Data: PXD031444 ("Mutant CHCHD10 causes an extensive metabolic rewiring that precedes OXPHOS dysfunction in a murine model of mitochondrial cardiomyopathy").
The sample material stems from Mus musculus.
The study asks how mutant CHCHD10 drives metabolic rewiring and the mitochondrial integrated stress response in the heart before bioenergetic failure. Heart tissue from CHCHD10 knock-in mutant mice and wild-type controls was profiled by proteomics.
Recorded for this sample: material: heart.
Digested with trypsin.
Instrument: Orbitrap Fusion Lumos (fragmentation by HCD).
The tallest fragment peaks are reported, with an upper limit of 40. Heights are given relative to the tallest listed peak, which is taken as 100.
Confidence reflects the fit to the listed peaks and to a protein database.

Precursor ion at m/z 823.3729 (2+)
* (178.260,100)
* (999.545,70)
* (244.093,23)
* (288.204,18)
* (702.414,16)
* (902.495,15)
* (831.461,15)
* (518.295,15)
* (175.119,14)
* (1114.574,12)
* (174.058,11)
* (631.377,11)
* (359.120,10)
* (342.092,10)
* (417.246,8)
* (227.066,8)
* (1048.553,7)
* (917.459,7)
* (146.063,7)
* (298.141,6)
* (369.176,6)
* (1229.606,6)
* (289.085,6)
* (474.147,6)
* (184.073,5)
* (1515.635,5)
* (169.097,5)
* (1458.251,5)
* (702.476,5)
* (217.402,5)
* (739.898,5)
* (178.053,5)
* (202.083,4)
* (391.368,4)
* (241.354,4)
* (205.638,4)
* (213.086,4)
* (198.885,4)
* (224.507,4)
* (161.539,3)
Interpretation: (ac)-MDQDDPAEALTELR
Certainty: almost certain, 99%
Mods: acetylation on the N-terminus
Elemental formula: C67H108N18O28S
Monoisotopic mass: 1644.7301 Da
Matched intensity: 60%
Backbone bonds with an ion: 13 of 13
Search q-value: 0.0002
Observed mass: 1644.731 Da
Labelled peaks: 146.063 is a1, 169.097 is PA internal, 174.058 is b1, 175.119 is y1, 213.086 is DP internal, 244.093 is DQ internal, 288.204 is y2, 289.085 is b2, 298.141 is PAE internal, 359.120 is DQD internal, 369.176 is PAEA internal, 417.246 is y3, 474.147 is DQDD internal, 518.295 is y4, 631.377 is y5, 702.414 is y6, 831.461 is y7, 902.495 is y8, 999.545 is y9, 1114.574 is y10, 1229.606 is y11